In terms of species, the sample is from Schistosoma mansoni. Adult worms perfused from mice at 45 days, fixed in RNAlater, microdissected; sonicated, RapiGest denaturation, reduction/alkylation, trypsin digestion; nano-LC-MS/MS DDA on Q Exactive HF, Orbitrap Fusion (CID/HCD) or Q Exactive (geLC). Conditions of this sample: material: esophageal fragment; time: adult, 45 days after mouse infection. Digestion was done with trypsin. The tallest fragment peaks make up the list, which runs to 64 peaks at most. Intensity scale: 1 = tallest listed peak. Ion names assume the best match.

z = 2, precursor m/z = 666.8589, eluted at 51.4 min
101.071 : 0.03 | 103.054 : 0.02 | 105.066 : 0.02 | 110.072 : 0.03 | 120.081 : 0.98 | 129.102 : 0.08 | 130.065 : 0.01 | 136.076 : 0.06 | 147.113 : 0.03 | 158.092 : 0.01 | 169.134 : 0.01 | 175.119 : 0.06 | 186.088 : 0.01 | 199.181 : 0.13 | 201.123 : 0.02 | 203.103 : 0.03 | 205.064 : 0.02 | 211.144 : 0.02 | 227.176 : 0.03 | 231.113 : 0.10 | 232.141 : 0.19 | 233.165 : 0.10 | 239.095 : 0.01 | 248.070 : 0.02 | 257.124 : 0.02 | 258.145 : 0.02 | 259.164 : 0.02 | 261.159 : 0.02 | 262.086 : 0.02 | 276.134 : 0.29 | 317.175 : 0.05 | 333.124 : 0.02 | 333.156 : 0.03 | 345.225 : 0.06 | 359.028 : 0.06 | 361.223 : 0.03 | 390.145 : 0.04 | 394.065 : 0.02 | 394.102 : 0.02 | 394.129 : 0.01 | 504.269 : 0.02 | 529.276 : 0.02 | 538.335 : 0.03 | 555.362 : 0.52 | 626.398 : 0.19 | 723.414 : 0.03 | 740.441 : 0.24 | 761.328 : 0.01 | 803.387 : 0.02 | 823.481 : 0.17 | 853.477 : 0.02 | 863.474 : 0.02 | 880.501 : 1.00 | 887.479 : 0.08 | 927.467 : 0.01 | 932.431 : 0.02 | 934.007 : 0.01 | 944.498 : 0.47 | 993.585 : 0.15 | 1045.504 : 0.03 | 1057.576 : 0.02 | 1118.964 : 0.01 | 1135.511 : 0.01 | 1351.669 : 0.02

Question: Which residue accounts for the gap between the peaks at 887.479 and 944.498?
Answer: A gap of 57.019 fits glycine (G), residue mass 57.021.

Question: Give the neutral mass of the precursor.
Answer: 1331.703 Da, i.e. (m/z − 1.00728) × 2.

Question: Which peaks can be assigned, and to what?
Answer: 101.071: a2; 120.081: Imm-F; 158.092: y1-NH3; 175.119: y1; 186.088: internal-NA; 199.181: internal-LI-CO; 205.064: internal-GM[+15.9949]; 211.144: internal-PL; 227.176: internal-LI; 232.141: y2; 233.165: internal-FI-CO; 261.159: internal-FI; 262.086: internal-M[+15.9949]N; 276.134: b3; 333.124: internal-M[+15.9949]NA; 345.225: y3; 390.145: internal-GM[+15.9949]NA; 529.276: b6-CH4SO; 538.335: y5-NH3; 555.362: y5; 626.398: y6; 723.414: y7-NH3; 740.441: y7; 761.328: b8-NH3; 823.481: y8-CH4SO; 880.501: y9-CH4SO; 887.479: y8; 927.467: y9-NH3; 944.498: y9; 993.585: y10-CH4SO; 1057.576: y10

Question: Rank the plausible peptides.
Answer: GAFIGM[+15.9949]NAPLIGR
Certainty: 0.99
Other contenders: none